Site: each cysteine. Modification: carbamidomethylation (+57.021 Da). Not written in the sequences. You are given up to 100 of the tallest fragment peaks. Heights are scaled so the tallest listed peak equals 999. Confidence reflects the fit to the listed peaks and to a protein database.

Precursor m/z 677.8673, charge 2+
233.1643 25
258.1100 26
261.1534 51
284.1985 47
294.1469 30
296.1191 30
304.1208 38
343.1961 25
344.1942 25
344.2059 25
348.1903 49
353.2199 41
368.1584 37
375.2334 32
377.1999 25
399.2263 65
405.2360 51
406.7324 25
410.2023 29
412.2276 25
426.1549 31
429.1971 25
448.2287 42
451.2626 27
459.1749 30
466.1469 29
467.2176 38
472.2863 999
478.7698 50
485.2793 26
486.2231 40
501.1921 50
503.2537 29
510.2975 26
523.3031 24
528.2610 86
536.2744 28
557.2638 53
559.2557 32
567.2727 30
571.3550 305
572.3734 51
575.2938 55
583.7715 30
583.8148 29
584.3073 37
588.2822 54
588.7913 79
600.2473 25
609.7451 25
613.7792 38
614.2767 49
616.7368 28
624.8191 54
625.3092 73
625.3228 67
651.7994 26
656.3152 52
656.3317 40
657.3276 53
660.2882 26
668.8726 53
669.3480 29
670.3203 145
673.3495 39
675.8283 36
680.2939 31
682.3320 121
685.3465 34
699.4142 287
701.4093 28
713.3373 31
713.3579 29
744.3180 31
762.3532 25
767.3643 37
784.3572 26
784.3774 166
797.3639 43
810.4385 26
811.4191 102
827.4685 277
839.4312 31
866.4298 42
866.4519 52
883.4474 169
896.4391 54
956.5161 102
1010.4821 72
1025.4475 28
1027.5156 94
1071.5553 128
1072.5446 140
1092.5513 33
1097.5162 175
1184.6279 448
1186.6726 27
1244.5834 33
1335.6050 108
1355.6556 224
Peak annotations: int EQ 258.1100, b3 284.1985, y3 375.2334, b4 399.2263, y7-H2O++ 405.2360, y4 472.2863, y8++ 478.7698, int DEQQ 501.1921, b5 528.2610, y9++ 536.2744, y5 571.3550, y10-H2O++ 583.8148, y10-NH3++ 584.3073, b6 656.3317, precursor-H2O++ 668.8726, precursor-NH3++ 669.3480, y6 699.4142, b7-NH3 767.3643, b7 784.3774, y7-NH3 810.4385, y7 827.4685, b8-NH3 866.4298, b8 883.4474, y8 956.5161, y9 1071.5553, y10 1184.6279
First choice: AVLDEQQVPLSR, 99%
Monoisotopic mass: 1353.7252 Da
Precursor error: -3.8 ppm
Intensity explained: 51%
Source protein: Flagellar motor switch protein FliM (fliM, B8GXB5)
Species: Caulobacter vibrioides
Observed mass: 1353.720 Da
Stretches of unproven order: A1-V2, L10-R12

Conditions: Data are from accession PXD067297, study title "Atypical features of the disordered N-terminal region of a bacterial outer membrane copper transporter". The sample was prepared from Caulobacter vibrioides NA1000. Sample details: strain: NA1000; medium: PYE. Protein digestion was performed with trypsin. Data acquired on timsTOF Pro.